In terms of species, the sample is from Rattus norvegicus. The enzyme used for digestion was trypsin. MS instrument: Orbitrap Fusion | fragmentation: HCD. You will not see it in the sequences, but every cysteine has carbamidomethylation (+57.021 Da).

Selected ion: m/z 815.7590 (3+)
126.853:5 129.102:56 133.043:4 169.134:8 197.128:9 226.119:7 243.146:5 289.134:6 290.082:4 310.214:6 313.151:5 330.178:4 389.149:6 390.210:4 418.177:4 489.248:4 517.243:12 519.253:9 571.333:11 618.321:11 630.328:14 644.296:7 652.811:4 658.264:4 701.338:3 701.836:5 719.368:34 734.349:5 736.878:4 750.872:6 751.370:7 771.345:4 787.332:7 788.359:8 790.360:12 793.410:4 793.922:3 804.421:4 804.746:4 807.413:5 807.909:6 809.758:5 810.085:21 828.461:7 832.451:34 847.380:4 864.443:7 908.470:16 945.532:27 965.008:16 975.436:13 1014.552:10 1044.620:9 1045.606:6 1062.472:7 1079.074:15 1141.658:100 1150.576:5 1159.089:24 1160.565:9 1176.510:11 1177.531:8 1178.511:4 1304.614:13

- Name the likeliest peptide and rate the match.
  KCEVLCGQSNKPVILTVEQSR (confidence 99%)

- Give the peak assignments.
  immonium C(cam) (133.043), int PV-CO (169.134), int PV (197.128), int NK (243.146), b2 (289.134), int CE (290.082), int PVI (310.214), int SNK (330.178), int CEV (389.149), y3 (390.210), b3 (418.177), a4 (489.248), b4 (517.243), y4 (519.253), y10²⁺ (571.333), y5 (618.321), b5 (630.328), b11-NH3²⁺ (644.296), b11²⁺ (652.811), b12²⁺ (701.338), b12²⁺ M+1 (701.836), y6 (719.368), b13²⁺ (750.872), b13²⁺ M+1 (751.370), b6 (790.360), b14²⁺ (807.413), b14²⁺ M+1 (807.909), p-H2O³⁺ (809.758), p-NH3³⁺ (810.085), y15²⁺ (828.461), y7 (832.451), b7 (847.380), y16²⁺ (908.470), y8 (945.532), y17²⁺ (965.008), b8 (975.436), y18²⁺ (1014.552), y9 (1044.620), b9 (1062.472), y19²⁺ (1079.074), y10 (1141.658), y20-NH3²⁺ (1150.576), y20²⁺ (1159.089), b10 (1176.510), b11 (1304.614)

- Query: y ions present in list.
  y3, y4, y5, y6, y7, y8, y9, y10, y15, y16, y17, y18, y19 and y20.